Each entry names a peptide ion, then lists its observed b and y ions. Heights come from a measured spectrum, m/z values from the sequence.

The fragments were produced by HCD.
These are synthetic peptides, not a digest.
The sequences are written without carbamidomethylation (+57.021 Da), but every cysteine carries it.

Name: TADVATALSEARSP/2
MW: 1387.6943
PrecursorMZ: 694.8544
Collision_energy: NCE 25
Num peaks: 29
116.071 16 y1
173.092 22 b2
203.103 30 y2
288.119 79 b3
359.204 45 y3
387.187 42 b4
430.241 36 y4
458.225 41 b5
466.246 2 y9 2+
501.764 2 y10 2+
551.299 1 y11 2+
559.272 46 b6
593.807 9 b12 2+
608.812 2 y12 2+
630.309 22 b7
637.323 12 b13 2+
644.331 5 y13 2+
646.315 100 y6
743.393 18 b8
759.400 80 y7
830.425 61 b9
931.484 86 y9
959.468 2 b10
1002.521 79 y10
1030.505 2 b11
1101.590 11 y11
1186.606 17 b12
1216.617 14 y12
1273.638 11 b13

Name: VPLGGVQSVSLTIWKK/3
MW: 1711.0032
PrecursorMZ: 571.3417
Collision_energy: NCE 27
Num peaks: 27
147.113 10 y1
197.128 28 b2
275.208 7 y2
310.213 7 b3
338.213 7 y5 2+
394.755 7 y6 2+
424.255 7 b5
438.271 17 y7 2+
461.287 17 y3
487.805 7 y8 2+
523.324 7 b6
531.321 3 y9 2+
574.371 10 y4
595.351 7 y10 2+
651.382 10 b7
673.396 14 y12 2+
675.419 34 y5
701.906 97 y13 2+
738.414 21 b8
758.448 100 y14 2+
788.503 14 y6
806.975 72 y15 2+
837.483 3 b9
875.535 65 y7
924.515 7 b10
974.603 7 y8
1061.635 14 y9

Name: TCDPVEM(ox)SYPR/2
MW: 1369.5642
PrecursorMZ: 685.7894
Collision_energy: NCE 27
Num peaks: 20
175.119 2 y1
262.086 48 b2
272.172 21 y2
377.113 55 b3
435.235 5 y3
474.165 3 b4
497.737 41 y8 2+
522.267 9 y4
555.250 12 y9 2+
573.234 5 b5
635.266 6 y10 2+
669.302 13 y5
702.276 4 b6
798.345 23 y6
849.312 2 b7
897.413 8 y7
936.344 2 b8
994.466 100 y8
1099.407 2 b9
1109.493 67 y9

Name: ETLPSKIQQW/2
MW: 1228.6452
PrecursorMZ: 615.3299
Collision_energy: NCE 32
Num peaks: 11
205.097 47 y1
231.098 27 b2
333.156 10 y2
443.743 41 y7 2+
461.214 7 y3
702.393 9 y5
769.445 4 b7
789.425 20 y6
886.478 100 y7
897.504 8 b8
999.562 10 y8

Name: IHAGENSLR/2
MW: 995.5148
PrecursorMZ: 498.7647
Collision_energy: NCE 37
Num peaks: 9
175.119 18 y1
251.150 37 b2
322.187 7 b3
442.223 34 y8 2+
489.278 9 y4
618.321 3 y5
675.342 42 y6
746.379 100 y7
883.438 3 y8

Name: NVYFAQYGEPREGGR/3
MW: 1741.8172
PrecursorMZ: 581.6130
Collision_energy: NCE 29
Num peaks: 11
214.119 13 b2
289.162 2 y3
336.183 6 y6 2+
377.182 6 b3
429.215 3 y8 2+
510.746 5 y9 2+
574.776 8 y10 2+
610.294 27 y11 2+
671.358 4 y6
683.829 46 y12 2+
765.360 100 y13 2+

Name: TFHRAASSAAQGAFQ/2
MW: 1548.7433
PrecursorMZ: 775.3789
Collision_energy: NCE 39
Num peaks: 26
147.076 100 y1
249.123 5 b2
294.145 61 y2
365.182 1 y3
386.182 14 b3
422.203 2 y4
429.714 19 b8 2+
465.233 36 b9 2+
500.752 21 b10 2+
542.283 15 b4
550.262 1 y5
564.781 12 b11 2+
593.292 21 b12 2+
613.320 7 b5
684.358 11 b6
771.390 6 b7
858.422 10 b8
929.459 26 b9
1000.496 41 b10
1008.474 1 y11
1128.554 9 b11
1164.576 1 y12
1185.576 15 b12
1256.613 9 b13
1301.635 2 y13
1403.682 1 b14

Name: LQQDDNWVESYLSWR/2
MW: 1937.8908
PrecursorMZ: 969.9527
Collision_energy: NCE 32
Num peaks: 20
175.119 19 y1
242.150 45 b2
361.198 15 y2
370.208 8 b3
448.230 45 y3
485.235 4 b4
561.314 26 y4
600.262 5 b5
714.305 4 b6
724.378 23 y5
811.410 58 y6
900.385 6 b7
940.452 100 y7
999.453 2 b8
1039.521 95 y8
1225.600 42 y9
1339.643 28 y10
1454.670 21 y11
1569.697 31 y12
1697.755 30 y13

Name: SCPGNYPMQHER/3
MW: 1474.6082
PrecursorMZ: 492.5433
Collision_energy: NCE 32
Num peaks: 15
175.119 9 y1
248.070 26 b2
304.162 4 y2
399.190 19 y6 2+
441.220 14 y3
480.721 7 y7 2+
537.743 3 y8 2+
566.254 13 y9 2+
569.279 11 y4
614.780 50 y10 2+
700.320 11 y5
797.372 100 y6
960.436 15 y7
1074.479 7 y8
1131.500 15 y9

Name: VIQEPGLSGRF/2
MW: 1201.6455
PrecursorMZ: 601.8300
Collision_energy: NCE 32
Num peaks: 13
166.086 3 y1
213.160 11 b2
341.218 16 b3
367.203 17 y7 2+
379.209 2 y3
466.241 8 y4
470.261 4 b4
579.325 2 y5
636.346 6 y6
733.399 100 y7
862.442 23 y8
990.500 31 y9
1103.584 1 y10

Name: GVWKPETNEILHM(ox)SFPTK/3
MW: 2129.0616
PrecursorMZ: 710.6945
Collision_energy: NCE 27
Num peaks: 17
147.113 11 y1
343.176 16 b3
345.213 21 y3
432.208 11 y7 2+
488.750 11 y8 2+
521.254 11 b9 2+
702.867 11 b12 2+
717.358 11 y12 2+
726.349 11 y6
798.414 32 b7
830.406 100 y14 2+
863.408 21 y7
893.435 11 b15 2+
894.453 16 y15 2+
976.492 11 y8
987.493 5 y16 2+
1041.500 16 b9

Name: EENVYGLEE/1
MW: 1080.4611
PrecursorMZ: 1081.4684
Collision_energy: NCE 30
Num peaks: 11
148.060 3 y1
259.092 60 b2
277.103 16 y2
373.135 100 b3
390.187 4 y3
472.204 42 b4
610.272 24 y5
635.267 7 b5
692.289 13 b6
805.373 12 b7
934.415 4 b8

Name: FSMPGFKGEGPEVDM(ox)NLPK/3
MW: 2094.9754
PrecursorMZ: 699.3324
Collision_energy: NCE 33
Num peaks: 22
147.113 8 y1
235.108 53 b2
244.166 86 y2
357.250 6 y3
471.293 3 y4
529.763 3 y9 2+
558.274 3 y10 2+
618.328 14 y5
715.353 12 y13 2+
733.355 22 y6
788.887 3 y14 2+
817.398 15 y15 2+
832.423 13 y7
865.925 100 y16 2+
931.445 7 y17 2+
961.466 6 y8
974.961 5 y18 2+
975.442 8 b18 2+
1058.519 11 y9
1115.540 22 y10
1244.583 3 y11
1301.604 17 y12

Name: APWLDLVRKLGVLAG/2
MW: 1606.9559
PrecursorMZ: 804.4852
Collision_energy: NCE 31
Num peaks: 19
169.097 74 b2
260.160 25 y3
355.176 100 b3
468.261 39 b4
583.287 24 b5
596.864 26 b10 2+
625.374 30 b11 2+
674.909 59 b12 2+
720.440 37 y13 2+
731.451 59 b13 2+
766.969 39 b14 2+
768.967 77 y14 2+
813.531 15 y8
912.599 25 y9
1025.683 32 y10
1079.636 16 b9
1140.710 62 y11
1253.794 37 y12
1439.873 33 y13